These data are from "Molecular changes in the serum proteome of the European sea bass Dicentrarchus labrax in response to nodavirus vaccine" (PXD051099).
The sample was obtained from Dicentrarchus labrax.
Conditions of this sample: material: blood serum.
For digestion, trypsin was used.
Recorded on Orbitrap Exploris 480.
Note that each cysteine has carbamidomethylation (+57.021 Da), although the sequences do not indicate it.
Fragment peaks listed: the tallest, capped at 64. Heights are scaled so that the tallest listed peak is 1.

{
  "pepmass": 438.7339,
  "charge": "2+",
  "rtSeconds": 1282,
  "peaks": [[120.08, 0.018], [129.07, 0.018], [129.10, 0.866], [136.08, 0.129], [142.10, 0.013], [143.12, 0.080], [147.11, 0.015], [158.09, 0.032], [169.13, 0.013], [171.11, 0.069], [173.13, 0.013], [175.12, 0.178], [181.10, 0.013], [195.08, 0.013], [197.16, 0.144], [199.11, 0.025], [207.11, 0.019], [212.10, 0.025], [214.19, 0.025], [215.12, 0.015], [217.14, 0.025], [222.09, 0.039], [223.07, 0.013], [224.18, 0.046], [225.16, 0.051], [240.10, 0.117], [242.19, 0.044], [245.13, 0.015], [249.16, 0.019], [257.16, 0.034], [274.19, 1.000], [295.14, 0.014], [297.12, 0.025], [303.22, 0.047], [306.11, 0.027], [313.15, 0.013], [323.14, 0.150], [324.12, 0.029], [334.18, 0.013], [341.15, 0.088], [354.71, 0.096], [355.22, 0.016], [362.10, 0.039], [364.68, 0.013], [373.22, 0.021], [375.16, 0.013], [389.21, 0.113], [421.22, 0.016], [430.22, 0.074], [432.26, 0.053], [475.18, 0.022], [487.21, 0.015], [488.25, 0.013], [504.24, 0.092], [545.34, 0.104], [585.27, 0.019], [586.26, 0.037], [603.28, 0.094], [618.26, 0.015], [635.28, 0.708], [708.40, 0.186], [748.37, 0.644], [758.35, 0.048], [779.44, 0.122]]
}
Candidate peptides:
- KLMDDVR 0.99
Modified residues: none | Calculated monoisotopic mass: 875.4535 Da | Precursor error: -0.3 ppm | Bond coverage: 6 of 6 | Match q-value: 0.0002 | Observed mass: 875.453 Da | Residues whose order the peaks leave open: none
Peaks accounted for: 274.19 is y2 | 635.28 is y5 | 748.37 is y6 | 175.12 is y1 | 389.21 is y3 | 603.28 is b5 | 504.24 is y4 | 430.22 is p-NH3 2+ | 225.16 is b2-NH3 | 224.18 is b2-H2O | 242.19 is b2 | 362.10 is int. MDD | 586.26 is b5-NH3 | 257.16 is y2-NH3 | 158.09 is y1-NH3 | 217.14 is int. LM-CO | 214.19 is a2 | 475.18 is int. LMDD | 373.22 is b3 | 585.27 is b5-H2O | 355.22 is b3-H2O | 618.26 is y5-NH3 | 245.13 is int. LM | 487.21 is y4-NH3 | 488.25 is b4